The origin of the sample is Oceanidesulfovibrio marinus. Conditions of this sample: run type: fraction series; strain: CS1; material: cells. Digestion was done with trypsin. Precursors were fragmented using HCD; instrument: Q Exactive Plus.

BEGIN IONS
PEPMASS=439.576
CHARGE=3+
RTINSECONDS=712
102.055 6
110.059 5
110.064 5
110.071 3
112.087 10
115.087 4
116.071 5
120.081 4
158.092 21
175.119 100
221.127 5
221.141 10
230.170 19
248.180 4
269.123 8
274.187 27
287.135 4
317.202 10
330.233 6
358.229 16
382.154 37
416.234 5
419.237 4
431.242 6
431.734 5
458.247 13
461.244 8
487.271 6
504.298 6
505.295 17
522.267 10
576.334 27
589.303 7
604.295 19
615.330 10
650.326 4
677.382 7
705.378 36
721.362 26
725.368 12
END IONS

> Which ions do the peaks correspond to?
175.119: y1 +R, 461.244: y4 +QSA, 589.303: y5 +Q, 416.234: b2 +(+229.16)-AD, 487.271: b3 +A, 615.330: b4 +Q, 158.092: y1-17, 269.123: int(QSA-18), 287.135: int(QSA), 112.087: immonium R-17, 230.170: cleaved tag

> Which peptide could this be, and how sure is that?
(+229.16)-ADAQLQQSAR, 99%

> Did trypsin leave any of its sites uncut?
Count: 0.

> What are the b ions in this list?
b2, b3 and b4.

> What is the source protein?
V/A-type H+-transporting ATPase subunit E (E8L03_09905, A0ABX6NF81), residues 64 to 73 (not unique: other genes encoding it, 1).

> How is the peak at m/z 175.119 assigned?
The peak at m/z 175.119 is y1: the last residue (R), charge 1+.